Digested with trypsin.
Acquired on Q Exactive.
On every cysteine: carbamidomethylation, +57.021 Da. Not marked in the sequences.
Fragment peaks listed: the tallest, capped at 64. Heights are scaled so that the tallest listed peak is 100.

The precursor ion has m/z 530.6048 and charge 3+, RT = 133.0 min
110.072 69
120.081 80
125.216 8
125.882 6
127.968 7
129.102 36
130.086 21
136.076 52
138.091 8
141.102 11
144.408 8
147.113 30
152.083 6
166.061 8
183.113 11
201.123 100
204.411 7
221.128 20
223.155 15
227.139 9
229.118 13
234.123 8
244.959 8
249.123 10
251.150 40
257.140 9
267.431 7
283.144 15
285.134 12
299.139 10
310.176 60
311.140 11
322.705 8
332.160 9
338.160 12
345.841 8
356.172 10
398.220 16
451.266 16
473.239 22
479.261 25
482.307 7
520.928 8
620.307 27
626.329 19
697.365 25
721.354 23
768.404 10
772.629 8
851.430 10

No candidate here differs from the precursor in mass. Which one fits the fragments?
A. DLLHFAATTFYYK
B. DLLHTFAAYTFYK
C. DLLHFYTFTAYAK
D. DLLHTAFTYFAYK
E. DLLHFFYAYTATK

A

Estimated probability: 99%
What each peak is: 201.123 a2, 120.081 imm. F, 110.072 imm. H, 310.176 y2, 136.076 imm. Y, 251.150 internal-LH, 129.102 y1-H2O, 147.113 y1, 620.307 y4, 479.261 b4, 697.365 b6, 721.354 y5, 473.239 y3, 130.086 y1-NH3, 221.128 internal-TF-CO, 626.329 b5, 398.220 internal-LHF, 451.266 a4, 223.155 internal-LH-CO, 283.144 internal-FY-CO, 229.118 b2, 285.134 internal-HF, 311.140 internal-FY, 768.404 b7, 249.123 internal-TF, 356.172 internal-HFA, 257.140 internal-HF-CO